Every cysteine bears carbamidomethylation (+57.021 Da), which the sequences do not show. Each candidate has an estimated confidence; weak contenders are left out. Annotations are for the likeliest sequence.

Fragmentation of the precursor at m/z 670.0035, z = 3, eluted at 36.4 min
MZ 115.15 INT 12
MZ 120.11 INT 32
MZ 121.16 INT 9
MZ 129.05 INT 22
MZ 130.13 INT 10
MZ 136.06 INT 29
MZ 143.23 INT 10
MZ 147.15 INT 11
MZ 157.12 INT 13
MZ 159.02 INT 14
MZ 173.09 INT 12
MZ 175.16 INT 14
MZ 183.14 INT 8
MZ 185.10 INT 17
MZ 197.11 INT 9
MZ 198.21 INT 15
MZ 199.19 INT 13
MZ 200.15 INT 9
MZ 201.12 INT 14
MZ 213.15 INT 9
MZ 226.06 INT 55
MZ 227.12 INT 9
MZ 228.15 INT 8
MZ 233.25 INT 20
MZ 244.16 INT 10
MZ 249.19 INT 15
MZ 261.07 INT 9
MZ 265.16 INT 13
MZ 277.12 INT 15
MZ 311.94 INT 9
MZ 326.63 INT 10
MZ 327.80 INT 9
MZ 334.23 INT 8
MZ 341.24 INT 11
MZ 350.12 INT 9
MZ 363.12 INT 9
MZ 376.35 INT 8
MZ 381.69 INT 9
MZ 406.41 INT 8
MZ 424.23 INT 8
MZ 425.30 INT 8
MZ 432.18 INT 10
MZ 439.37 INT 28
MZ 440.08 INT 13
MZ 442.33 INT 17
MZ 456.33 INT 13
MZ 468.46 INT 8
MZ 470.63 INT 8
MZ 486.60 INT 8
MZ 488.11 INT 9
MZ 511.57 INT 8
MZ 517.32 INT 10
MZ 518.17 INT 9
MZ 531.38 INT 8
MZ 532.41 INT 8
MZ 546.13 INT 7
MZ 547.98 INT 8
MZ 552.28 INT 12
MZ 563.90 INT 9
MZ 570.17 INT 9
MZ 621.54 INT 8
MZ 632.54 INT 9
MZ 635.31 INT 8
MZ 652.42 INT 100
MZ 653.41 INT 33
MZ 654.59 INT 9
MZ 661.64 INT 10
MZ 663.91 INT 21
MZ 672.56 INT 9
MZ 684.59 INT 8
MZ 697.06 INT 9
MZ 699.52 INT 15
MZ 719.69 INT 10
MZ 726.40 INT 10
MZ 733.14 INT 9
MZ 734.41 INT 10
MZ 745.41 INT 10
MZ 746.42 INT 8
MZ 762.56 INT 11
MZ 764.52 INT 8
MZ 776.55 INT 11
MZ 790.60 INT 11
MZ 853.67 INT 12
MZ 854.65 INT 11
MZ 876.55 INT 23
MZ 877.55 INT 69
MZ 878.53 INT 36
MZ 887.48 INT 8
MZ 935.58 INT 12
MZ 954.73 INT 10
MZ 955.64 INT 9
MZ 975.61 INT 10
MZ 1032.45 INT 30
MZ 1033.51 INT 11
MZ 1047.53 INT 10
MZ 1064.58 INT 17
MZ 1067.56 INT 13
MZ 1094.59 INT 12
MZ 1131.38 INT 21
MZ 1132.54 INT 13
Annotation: 120.11 imm F, 157.12 y1-18, 175.16 y1, 425.30 y4-17, 442.33 y4, 552.28 b5, 652.42 y6, 653.41 y6 13C, 877.55 y8, 1032.45 b9, 1033.51 b9 13C
Top candidate: HDGLEM(ox)FEGVPQPLPVAR
ID confidence: 99%
Other candidates: none close
Matched intensity: 24%
Backbone bonds with an ion: 6 of 17
Protein: Anthranilate synthase component 2 (trpG, Q44696)
Location: 114-131
Neutral mass: 2006.989 Da
Residues whose order the peaks leave open: H1-E5, M6-G9, P11-Q12, P13-L14, P15-A17

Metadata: Sample from Buchnera aphidicola str. APS (Acyrthosiphon pisum). Sample conditions: strain: APS (symbiont of Acyrthosiphon pisum); material: Buchnera cells isolated from pea aphids; host: Acyrthosiphon pisum line LSR1, 4th instar. Digestion protease: trypsin. The instrument in this experiment was Orbitrap Fusion. Low-resolution MS/MS; allow 0.5 m/z on fragment masses.